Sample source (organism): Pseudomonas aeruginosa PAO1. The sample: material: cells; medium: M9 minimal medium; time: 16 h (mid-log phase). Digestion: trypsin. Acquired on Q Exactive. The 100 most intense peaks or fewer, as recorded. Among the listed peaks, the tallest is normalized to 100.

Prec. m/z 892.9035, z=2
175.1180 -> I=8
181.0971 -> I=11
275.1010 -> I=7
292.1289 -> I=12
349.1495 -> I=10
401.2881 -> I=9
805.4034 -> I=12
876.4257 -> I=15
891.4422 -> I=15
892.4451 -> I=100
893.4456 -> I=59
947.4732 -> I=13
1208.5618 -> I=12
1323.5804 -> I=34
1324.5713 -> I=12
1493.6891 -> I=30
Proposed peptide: YQGIDTC(+57.02)AATGLC(+57.02)AQR (prob. 99%)
Elemental formula: C72H117N23O26S2
Calculated monoisotopic mass: 1783.7982 Da
Precursor mass error: -3.2 ppm
Matched intensity: 43%
Bonds covered: 8 of 15
Species: Pseudomonas aeruginosa
Order not fixed by the main ion series: Y1-Q2, T6-C7, T10-Q15
Peak identities: 1323.5804 (y12) | 1493.6891 (y14) | 876.4257 (y8) | 947.4732 (y9) | 805.4034 (y7) | 292.1289 (b2) | 1208.5618 (y11) | 349.1495 (b3) | 175.1180 (y1) | 275.1010 (b2-NH3)